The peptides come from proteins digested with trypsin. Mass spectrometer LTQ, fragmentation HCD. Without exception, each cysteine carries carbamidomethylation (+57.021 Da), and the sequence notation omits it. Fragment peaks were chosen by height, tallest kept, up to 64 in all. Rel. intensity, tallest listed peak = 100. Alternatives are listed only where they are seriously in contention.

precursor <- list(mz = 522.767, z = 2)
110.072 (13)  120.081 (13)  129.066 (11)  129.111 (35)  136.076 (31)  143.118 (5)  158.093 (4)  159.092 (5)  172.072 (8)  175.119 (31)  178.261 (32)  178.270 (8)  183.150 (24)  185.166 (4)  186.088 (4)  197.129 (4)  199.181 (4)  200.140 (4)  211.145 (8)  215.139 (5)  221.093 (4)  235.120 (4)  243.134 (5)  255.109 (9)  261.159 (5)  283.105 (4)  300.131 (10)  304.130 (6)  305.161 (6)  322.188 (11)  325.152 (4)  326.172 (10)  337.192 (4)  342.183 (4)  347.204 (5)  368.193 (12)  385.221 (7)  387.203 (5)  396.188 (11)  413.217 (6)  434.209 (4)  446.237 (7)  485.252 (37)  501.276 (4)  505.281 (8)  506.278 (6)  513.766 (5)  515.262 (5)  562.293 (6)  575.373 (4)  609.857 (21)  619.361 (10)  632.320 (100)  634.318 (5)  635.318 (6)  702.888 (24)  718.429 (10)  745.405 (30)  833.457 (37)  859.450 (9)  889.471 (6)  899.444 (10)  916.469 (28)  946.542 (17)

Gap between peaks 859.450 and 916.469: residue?
Peak-to-peak difference 57.019; matches glycine (G), residue mass 57.021.

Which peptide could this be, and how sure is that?
- GAGNIFYFR 99%

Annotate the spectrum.
y4 (632.320) | y3 (485.252) | y1 (175.119) | immonium Y (136.076) | y5 (745.405) | y7 (916.469) | immonium F (120.081) | b2 (129.066) | y2 (322.188) | b5-NH3 (396.188) | y7-NH3 (899.444) | b4 (300.131) | y6 (859.450) | GN internal (172.072) | a5 (385.221) | y2-NH3 (305.161) | b5 (413.217) | p-H2O++ (513.766) | IF internal (261.159) | b3 (186.088) | b4-NH3 (283.105) | a3 (158.093)

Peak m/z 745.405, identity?
The signal at m/z 745.405 is annotated y5: the last 5 residues (IFYFR), charge 1+.

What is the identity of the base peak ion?
You are looking at y4 at m/z 632.320, which corresponds to the last 4 residues (FYFR), charge 1+.

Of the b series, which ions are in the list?
b2, b3, b4 and b5.

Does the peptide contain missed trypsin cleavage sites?
Zero missed sites.